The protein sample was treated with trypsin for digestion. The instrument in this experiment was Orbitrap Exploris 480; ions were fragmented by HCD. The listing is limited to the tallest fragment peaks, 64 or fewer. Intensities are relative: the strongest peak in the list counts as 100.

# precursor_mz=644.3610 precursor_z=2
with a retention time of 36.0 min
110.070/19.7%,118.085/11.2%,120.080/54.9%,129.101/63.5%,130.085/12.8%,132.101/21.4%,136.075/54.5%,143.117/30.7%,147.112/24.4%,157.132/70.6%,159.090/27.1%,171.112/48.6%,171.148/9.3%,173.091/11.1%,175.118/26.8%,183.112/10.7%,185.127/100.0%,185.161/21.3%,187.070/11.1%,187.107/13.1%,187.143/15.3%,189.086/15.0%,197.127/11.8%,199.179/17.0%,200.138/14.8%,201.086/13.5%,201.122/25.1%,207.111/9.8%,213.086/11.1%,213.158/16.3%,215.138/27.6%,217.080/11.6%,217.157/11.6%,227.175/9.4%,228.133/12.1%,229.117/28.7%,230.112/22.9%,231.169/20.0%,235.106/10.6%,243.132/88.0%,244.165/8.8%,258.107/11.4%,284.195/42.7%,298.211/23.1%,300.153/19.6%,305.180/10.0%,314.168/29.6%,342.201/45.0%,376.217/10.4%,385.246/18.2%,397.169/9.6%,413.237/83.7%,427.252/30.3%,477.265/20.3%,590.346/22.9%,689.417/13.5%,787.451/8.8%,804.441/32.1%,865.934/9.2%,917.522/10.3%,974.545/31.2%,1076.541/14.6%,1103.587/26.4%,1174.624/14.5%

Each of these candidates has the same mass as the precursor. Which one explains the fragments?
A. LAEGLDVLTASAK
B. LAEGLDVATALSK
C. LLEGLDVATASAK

Pick A, LAEGLDVLTASAK. b and y ions that find a matching peak: 13 for A, 10 for B and 7 for C.

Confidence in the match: near certain
Fragment assignments: b2 185.127, a2 157.132, y1-H2O 129.101, y8 804.441, y10 974.545, b3 314.168, y11 1103.587, y2-NH3 201.122, y1 147.112, int ASA 230.112, y6 590.346, y5 477.265, int EGL 300.153, y2-H2O 200.138, y12 1174.624, y7 689.417, y1-NH3 130.085, int AEG 258.107, y4 376.217, y9 917.522, y3 305.180